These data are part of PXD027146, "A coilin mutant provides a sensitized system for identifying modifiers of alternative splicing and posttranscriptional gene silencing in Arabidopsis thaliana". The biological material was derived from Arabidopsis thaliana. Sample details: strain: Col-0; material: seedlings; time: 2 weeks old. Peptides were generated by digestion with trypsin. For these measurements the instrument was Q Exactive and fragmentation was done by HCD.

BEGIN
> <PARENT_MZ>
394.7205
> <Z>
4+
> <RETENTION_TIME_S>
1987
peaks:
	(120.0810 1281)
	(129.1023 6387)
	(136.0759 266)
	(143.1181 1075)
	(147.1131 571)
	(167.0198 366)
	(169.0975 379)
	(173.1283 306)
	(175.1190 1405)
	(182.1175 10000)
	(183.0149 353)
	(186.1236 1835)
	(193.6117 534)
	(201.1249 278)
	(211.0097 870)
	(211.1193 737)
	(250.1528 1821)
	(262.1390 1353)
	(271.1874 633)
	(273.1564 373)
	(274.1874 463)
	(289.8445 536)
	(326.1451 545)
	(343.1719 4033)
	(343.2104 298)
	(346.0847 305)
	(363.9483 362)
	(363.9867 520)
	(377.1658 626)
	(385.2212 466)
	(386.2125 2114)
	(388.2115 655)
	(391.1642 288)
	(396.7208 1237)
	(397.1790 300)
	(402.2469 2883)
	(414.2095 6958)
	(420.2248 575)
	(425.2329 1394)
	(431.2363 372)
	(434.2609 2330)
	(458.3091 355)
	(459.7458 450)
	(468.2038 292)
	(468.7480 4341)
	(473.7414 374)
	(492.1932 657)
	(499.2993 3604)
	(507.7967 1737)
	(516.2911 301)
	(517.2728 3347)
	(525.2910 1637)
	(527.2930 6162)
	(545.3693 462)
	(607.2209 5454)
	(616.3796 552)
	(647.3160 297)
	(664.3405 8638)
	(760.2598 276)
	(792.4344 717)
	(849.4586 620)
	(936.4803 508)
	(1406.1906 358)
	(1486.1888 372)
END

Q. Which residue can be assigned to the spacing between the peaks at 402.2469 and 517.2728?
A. The spacing comes out at 115.0259. That corresponds to aspartate (D), residue mass 115.0269.

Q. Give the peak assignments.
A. 175.1190 (y1 +R), 274.1874 (y2 +V), 402.2469 (y3 +Q), 517.2728 (y4 +D), 664.3405 (y5 +F), 792.4344 (y6 +K), 396.7208 (y6(2+)), 849.4586 (y7 +G), 425.2329 (y7(2+)), 468.7480 (y8(2+) +S), 525.2910 (y9(2+) +L), 343.1719 (b3 +ARD), 414.2095 (b4 +A), 527.2930 (b5 +I), 385.2212 (y3-17), 647.3160 (y5-17), 388.2115 (y6-17(2+)), 459.7458 (y8-18(2+)), 211.1193 (b2-17), 326.1451 (b3-17), 397.1790 (b4-17), 386.2125 (a4), 499.2993 (a5), 173.1283 (internal-LS-28), 186.1236 (internal-GK), 201.1249 (internal-LS), 273.1564 (internal-SGK), 391.1642 (internal-FDQ), 420.2248 (internal-SGKF), 120.0810 (immonium F)

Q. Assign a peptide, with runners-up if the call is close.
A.
1) ARDAILSGKFDQVR (99%)

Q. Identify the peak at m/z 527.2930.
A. The annotation at m/z 527.2930 is b5, which stands for the first 5 residues (ARDAI), charge 1+.

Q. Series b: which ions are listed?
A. b3, b4 and b5.